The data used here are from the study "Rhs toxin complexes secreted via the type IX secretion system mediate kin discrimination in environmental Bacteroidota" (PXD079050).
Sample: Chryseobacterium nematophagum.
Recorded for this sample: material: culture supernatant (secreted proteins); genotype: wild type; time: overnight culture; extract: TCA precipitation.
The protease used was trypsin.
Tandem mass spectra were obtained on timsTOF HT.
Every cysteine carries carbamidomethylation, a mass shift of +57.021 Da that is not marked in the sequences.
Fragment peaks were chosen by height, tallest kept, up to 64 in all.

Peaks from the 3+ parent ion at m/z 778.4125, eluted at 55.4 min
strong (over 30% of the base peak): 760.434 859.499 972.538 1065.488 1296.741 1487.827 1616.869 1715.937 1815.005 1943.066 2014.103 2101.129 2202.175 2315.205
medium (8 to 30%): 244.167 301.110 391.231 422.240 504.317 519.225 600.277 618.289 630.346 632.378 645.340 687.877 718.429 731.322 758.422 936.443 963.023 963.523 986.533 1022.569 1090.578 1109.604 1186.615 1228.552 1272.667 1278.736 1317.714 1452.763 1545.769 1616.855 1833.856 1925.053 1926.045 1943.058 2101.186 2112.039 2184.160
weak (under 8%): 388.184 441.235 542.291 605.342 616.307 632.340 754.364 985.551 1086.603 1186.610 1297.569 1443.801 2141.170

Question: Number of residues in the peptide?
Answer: Number of residues: 21.

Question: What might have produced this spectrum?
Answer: MTSAQVVELGLNDEKIMSLVR
ID confidence: confident, 99%

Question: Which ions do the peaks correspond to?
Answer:
* 388.18 = TSAQ internal
* 519.23 = b5
* 600.28 = b6-H2O
* 605.34 = y5
* 618.29 = b6
* 687.88 = y12 2+
* 718.43 = y6
* 963.02 = y17-H2O 2+
* 963.52 = y17-NH3 2+
* 1090.58 = y9
* 1186.62 = y10-H2O
* 1317.71 = y11
* 1487.83 = y13
* 1616.87 = y14
* 1715.94 = y15
* 1815.01 = y16
* 1925.05 = y17-H2O
* 1926.05 = y17-NH3
* 1943.07 = y17
* 2014.10 = y18
* 2101.13 = y19
* 2184.16 = y20-H2O
* 2202.18 = y20

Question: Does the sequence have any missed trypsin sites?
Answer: Missed cleavages: 1; C-terminal to K15.